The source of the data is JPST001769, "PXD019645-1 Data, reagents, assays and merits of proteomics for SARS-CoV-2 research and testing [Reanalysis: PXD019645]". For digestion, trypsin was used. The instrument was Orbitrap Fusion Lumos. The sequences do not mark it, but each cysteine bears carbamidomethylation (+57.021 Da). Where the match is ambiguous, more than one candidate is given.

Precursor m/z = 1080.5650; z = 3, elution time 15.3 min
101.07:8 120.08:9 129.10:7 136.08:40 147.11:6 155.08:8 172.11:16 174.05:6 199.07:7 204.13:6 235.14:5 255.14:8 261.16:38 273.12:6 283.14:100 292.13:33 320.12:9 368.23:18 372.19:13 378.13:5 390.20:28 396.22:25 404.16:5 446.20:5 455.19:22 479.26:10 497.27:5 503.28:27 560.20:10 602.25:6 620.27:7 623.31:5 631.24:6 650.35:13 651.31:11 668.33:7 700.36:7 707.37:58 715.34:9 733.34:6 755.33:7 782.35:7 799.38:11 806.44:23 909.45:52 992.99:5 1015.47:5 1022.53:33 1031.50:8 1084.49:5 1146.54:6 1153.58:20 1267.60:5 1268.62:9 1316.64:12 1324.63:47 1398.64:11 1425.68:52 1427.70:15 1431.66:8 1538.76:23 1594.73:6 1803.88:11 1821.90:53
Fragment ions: none made
Leading candidate: no confident match
Precursor neutral mass: 3238.673 Da